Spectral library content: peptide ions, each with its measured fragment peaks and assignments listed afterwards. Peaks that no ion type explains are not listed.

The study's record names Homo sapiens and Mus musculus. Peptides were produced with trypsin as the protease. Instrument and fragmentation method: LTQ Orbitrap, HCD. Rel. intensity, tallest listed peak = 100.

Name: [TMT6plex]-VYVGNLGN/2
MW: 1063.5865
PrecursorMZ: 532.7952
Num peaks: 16
133.061 36 y_1
172.071 8 y_2-H2O
173.055 38 y_2-NH3
190.082 18 y_2
230.170 76 cleaved tag
301.243 17 a_1
329.238 40 b_1
464.307 7 a_2
492.301 69 b_2
563.375 11 a_3
591.369 40 b_3
648.391 55 b_4
734.438 38 a_5
762.433 100 b_5
847.522 6 a_6
875.516 6 b_6
Confidence in the match: strong, 90%

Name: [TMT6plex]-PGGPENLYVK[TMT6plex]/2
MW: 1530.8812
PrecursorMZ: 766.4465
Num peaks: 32
136.075 4 Y immonium
155.081 2 internal GP
212.102 2 internal GGP
227.102 5 internal PE
230.170 100 cleaved tag
284.124 2 internal GPE
341.145 7 internal PEN
356.249 4 a_2
376.275 33 y_1
384.244 16 b_2
391.197 2 internal NLY
413.271 6 a_3
441.265 17 b_3
454.229 3 internal PENL
475.343 17 y_2
638.406 17 y_3
639.365 9 a_5
667.360 15 b_5
751.490 7 y_4
753.407 9 a_6
757.933 2 parent-NH3++
781.402 40 b_6
865.532 8 y_5
866.491 14 a_7
894.486 22 b_7
1029.554 11 a_8
1057.549 21 b_8
1091.627 7 y_7
1128.624 3 a_9
1148.644 5 y_8
1156.617 9 b_9
1205.670 5 y_9
Confidence in the match: very strong, 99%

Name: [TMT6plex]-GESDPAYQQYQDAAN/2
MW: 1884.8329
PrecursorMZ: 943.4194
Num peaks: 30
133.061 5 y_1
136.075 39 Y immonium
169.097 2 internal PA
187.071 9 y_2-NH3
204.097 4 y_2
230.170 22 cleaved tag
244.092 7 internal QD
257.124 4 y_3-H2O
258.108 3 y_3-NH3
264.134 3 internal YQ-CO
287.191 3 b_1
292.129 14 internal YQ
315.129 5 internal QDA
388.239 4 a_2
407.155 5 internal YQD
416.234 8 b_2
420.187 3 internal YQQ
475.271 3 a_3
503.265 7 b_3
600.281 6 b_4-H2O
618.292 100 b_4
715.344 8 b_5
758.386 21 a_6
768.371 3 b_6-H2O
786.381 56 b_6
921.449 17 a_7
949.443 21 b_7
1049.505 3 a_8
1077.501 12 b_8
1205.560 5 b_9
Confidence in the match: very strong, 99%

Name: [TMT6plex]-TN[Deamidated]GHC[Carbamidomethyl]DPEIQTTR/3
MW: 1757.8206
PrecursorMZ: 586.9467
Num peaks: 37
110.071 87 H immonium
133.043 25 C(cam) immonium
158.092 12 y_1-NH3
167.092 8 internal GH-CO
175.119 40 y_1
195.087 10 internal GH
199.107 11 internal PE-CO
227.102 27 internal PE
230.170 34 cleaved tag
242.149 4 internal IQ
259.140 5 y_2-NH3
276.065 6 internal C[Carbamidomethyl]D
276.166 6 y_2
320.666 20 b_4++
331.217 6 b_1
340.186 9 internal PEI
342.129 4 internal DPE
377.214 8 y_3
400.681 8 b_5++
446.244 49 b_2
458.194 35 b_6++
468.244 6 internal PEIQ
475.271 7 a_3
488.246 6 y_4-NH3
503.266 100 b_3
612.329 30 a_4
618.355 31 y_5
640.324 31 b_4
729.387 6 y_6-H2O
747.397 17 y_6
826.439 4 y_7-H2O
827.427 5 y_7-NH3
844.449 89 y_7
915.381 9 b_6
959.476 5 y_8
1119.506 4 y_9
1120.509 5 y_9 isotope
Confidence in the match: very strong, 99%